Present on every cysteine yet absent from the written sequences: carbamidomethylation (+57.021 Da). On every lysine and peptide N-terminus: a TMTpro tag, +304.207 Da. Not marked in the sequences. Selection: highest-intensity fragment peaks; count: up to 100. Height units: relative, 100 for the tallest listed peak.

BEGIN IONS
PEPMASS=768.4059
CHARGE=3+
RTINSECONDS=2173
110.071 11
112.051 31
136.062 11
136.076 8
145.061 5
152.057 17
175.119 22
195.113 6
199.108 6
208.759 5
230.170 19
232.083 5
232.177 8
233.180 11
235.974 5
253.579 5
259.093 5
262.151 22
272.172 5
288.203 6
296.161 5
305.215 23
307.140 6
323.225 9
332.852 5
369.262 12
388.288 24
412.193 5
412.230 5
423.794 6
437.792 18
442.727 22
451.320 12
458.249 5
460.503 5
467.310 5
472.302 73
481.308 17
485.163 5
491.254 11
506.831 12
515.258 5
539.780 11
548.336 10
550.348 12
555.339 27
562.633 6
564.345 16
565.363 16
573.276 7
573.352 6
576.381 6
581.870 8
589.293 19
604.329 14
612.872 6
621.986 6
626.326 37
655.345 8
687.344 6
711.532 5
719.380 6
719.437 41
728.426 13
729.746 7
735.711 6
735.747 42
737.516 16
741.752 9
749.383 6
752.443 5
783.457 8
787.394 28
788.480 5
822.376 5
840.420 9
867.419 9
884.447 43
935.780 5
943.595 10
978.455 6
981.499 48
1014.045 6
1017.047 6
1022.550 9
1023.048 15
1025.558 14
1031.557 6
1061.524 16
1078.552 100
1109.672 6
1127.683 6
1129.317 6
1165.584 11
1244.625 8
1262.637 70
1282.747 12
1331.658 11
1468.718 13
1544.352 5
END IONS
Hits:
- KHS[Phospho]PSPPPPTPTESR | probable
Elemental formula: C86[13C]14H162N23[15N]4O32P
Precursor error: -0.4 ppm
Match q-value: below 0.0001
Neutral mass: 2302.196 Da
Interpreted peaks:
imm(H): 110.071
y1: 175.119
int PP: 195.113
int PT: 199.108
y2: 262.151
int PPT: 296.161
tag ion: 305.215
b1²⁺: 369.262
b2²⁺: 437.792
y8²⁺: 442.727
b3-H3PO4²⁺: 472.302
y9²⁺: 491.254
y10²⁺: 539.780
b5-H3PO4²⁺: 564.345
y5: 589.293
b5-H2O²⁺: 604.329
b6-H3PO4²⁺: 612.872
precursor-H3PO4³⁺: 735.747
b1: 737.516
y7: 787.394
y8-NH3: 867.419
y8: 884.447
b3-H3PO4: 943.595
y9: 981.499
y10-NH3: 1061.524
y10: 1078.552
b5-H3PO4: 1127.683
y11: 1165.584
y12-H2O: 1244.625
y12: 1262.637
y13-H3PO4: 1331.658
y14-H3PO4: 1468.718

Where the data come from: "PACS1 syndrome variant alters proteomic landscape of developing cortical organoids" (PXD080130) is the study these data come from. organism=Homo sapiens. Sample details: material: cortical organoids. Proteins were proteolysed with trypsin. MS2 spectra: HCD, acquired on Orbitrap Fusion Lumos.